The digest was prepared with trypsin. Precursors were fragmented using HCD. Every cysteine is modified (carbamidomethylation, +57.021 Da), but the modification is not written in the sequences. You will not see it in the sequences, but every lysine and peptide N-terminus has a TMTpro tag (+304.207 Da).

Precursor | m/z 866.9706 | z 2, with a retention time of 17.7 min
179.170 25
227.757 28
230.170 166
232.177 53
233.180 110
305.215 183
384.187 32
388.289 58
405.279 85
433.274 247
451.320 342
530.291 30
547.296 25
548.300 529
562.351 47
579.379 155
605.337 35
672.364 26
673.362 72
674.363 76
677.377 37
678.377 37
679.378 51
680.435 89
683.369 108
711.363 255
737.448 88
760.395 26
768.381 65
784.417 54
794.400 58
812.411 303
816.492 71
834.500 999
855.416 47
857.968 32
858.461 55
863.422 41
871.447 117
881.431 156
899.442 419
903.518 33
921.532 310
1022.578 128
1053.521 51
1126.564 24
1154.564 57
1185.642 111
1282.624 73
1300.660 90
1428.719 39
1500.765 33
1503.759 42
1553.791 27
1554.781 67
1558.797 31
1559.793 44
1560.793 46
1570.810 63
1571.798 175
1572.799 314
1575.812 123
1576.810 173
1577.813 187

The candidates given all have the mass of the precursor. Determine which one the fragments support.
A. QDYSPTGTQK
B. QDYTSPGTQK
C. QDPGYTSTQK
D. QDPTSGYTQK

Best fit: B
Matched b and y ion counts: 13 for A, 16 for B, 10 for C and 10 for D.

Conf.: 99%
Identified fragments: whole tag at 305.215, PGTQ internal at 384.187, a1 at 405.279, b1 at 433.274, y1 at 451.320, b2-H2O at 530.291, b2 at 548.300, y2-NH3 at 562.351, y2 at 579.379, a3 at 683.369, b3 at 711.363, y4 at 737.448, a4 at 784.417, b4-H2O at 794.400, b4 at 812.411, y5-H2O at 816.492, y5 at 834.500, p-H2O 2+ at 857.968, p-NH3 2+ at 858.461, a5 at 871.447, b5-H2O at 881.431, b5 at 899.442, y6-H2O at 903.518, y6 at 921.532, y7 at 1022.578, b7 at 1053.521, a8 at 1126.564, b8 at 1154.564, y8 at 1185.642, b9 at 1282.624, y9 at 1300.660